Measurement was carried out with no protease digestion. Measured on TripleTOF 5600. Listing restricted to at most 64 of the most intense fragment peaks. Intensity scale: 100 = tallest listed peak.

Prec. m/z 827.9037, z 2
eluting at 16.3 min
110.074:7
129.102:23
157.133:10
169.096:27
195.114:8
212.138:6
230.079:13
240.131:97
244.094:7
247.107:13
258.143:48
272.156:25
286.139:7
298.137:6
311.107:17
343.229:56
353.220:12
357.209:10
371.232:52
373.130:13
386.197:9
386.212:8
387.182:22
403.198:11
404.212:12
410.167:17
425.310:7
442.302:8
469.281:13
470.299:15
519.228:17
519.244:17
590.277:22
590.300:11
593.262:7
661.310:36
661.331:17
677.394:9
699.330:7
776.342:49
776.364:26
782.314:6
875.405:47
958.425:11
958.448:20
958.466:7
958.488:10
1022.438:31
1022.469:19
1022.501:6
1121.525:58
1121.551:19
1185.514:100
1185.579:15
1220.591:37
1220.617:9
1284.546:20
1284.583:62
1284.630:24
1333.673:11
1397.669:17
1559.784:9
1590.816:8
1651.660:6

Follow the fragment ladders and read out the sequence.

Neutral precursor mass: 1653.793 Da, from m/z 827.9037 at charge 2+.

From the C-terminus, the y series, with water plus one proton (19.018) as its origin:
y(n) 404.212: +385.194 = a gap, not read here
y(n) 519.244: +115.032 = D
y(n) 590.277: +71.033 = A
y(n) 661.310: +71.033 = A
y(n) 776.342: +115.032 = D
y(n) 875.405: +99.063 = V
y(n) 1022.438: +147.033 = M(+15.99)
y(n) 1185.514: +163.076 = Y
y(n) 1284.583: +99.069 = V
y(n) 1397.669: +113.086 = L/I
From the last y ion to the intact peptide (MH+): 257.13 = possibly A + W, or E + K, or R + T (order not shown)

The b series goes from the N-terminus, and its starting value is a proton (1.007):
b(n) 258.143: +257.136 = possibly A + W, or E + K, or R + T (order not shown)
b(n) 371.232: +113.089 = L/I
b(n) 470.299: +99.067 = V

Partial sequence: <257.136>LVYM(ox)VDAAD<385.194>. L is written for L/I.

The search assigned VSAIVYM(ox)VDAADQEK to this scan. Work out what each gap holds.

Gap 257.136 -> VSA (257.138)
Gap 385.194 -> QEK (385.196)
Calculated mass 1653.792 Da; observed 1653.793 Da.

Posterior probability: 99%
What each peak is:
| m/z | ion |
|---|---|
| 1185.514 | y10 |
| 240.131 | b3-H2O |
| 1284.583 | y11 |
| 371.232 | b4 |
| 776.342 | y7 |
| 258.143 | b3 |
| 875.405 | y8 |
| 661.310 | y6 |
| 1022.438 | y9 |
| 169.096 | b2-H2O |
| 129.102 | y1-H2O |
| 590.277 | y5 |
| 387.182 | y3-NH3 |
| 958.448 | y9-CH4SO |
| 311.107 | internal-YM(ox) |
| 519.244 | y4 |
| 1397.669 | y12 |
| 470.299 | b5 |
| 404.212 | y3 |
| 353.220 | b4-H2O |
| 386.197 | y3-H2O |
| 442.302 | a5 |
| 286.139 | internal-VDA |
| 244.094 | internal-DQ |
| 593.262 | y10(2+) |
| 699.330 | y12(2+) |